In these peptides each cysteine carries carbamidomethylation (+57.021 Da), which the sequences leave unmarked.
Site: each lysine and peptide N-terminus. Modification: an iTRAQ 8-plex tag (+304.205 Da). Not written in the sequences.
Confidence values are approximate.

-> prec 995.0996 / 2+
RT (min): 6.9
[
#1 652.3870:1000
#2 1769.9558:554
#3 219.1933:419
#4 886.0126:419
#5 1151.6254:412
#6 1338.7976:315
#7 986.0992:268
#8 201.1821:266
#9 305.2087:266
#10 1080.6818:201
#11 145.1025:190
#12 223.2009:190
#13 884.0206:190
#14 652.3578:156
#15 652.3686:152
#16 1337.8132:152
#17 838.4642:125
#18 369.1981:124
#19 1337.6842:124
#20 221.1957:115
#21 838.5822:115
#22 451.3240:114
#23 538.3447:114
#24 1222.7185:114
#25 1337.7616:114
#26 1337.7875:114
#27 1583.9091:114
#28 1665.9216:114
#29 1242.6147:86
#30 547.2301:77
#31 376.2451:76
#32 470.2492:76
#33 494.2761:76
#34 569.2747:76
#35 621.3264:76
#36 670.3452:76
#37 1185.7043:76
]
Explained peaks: 451.3240 [y1], 538.3447 [y2], 652.3870 [y4], 838.4642 [y6], 1151.6254 [y9], 1583.9091 [y10], 1080.6818 [b4], 1337.7875 [b7], 986.0992 [p-H2O^2+]
Match: TKLEAADGGSK
Chance of being right: 0.99
Intensity explained: 34% | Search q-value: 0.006 | Stretches of unproven order: L3-E4, A6-D7

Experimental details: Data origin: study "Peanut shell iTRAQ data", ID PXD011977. The sample comes from Arachis hypogaea. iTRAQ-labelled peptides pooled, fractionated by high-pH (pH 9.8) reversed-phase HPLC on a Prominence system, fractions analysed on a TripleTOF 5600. Experimental condition: run type: fraction series; material: shell; extract: high-pH reversed-phase peptide fraction; itraq channels: mixed treatment conditions. enzyme=trypsin. Instrument | TripleTOF 5600.